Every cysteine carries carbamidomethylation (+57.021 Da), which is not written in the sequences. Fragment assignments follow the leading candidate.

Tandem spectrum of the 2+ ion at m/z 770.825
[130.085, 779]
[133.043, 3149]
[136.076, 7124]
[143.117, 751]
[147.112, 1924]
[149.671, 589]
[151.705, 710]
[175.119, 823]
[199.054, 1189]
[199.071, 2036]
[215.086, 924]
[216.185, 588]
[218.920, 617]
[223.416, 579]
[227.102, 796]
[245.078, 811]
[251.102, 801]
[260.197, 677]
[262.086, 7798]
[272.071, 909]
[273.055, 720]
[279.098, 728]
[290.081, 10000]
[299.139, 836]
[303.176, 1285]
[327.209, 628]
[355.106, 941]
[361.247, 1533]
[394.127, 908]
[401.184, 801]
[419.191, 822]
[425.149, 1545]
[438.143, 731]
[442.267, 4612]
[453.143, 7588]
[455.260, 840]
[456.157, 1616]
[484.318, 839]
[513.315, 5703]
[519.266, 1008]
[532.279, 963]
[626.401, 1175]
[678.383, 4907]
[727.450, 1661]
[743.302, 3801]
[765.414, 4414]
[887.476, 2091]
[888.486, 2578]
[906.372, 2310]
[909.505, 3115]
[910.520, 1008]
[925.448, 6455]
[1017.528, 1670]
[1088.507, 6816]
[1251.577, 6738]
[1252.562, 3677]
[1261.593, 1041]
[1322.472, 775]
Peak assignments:
- y1 +K, 147.112
- y2 +L, 260.197
- y3 +T, 361.247
- y6 +PGY, 678.383
- y7 +S, 765.414
- y8 +C, 925.448
- y9 +Y, 1088.507
- y10 +Y, 1251.577
- b2 +CE, 290.081
- b3 +Y, 453.143
- y1-17, 130.085
- b2-18, 272.071
- a1, 133.043
- a2, 262.086
- a3, 425.149
- int PGYT, 419.191
- int PGYTL, 532.279
- Imm-Y, 136.076
Possible peptides:
1. CEYYCSPGYTLK - 0.99
Modified residues: only the fixed ones | Molecular formula: C68H97N15O22S2 | Calculated mass: 1539.6374 Da | Explained intensity: 56% | Backbone bonds with an ion: 8 of 11 | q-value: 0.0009 | Taxon: Mus musculus | Precursor neutral mass: 1539.635 Da | Order taken from the database: C1-E2, P7-Y9
Apparently also in the isolation window: YDDEECTLPIAGR/2 at m/z 769.85, with y1 175.119, b2 279.098, y3 303.176, b3 394.127, y5 513.315, y6 626.401, y7 727.450, y8 887.476

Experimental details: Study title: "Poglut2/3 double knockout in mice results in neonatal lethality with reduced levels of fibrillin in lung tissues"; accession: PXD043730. Material from Mus musculus was analysed. The digestion used trypsin. Precursors were fragmented using HCD; instrument: Q Exactive.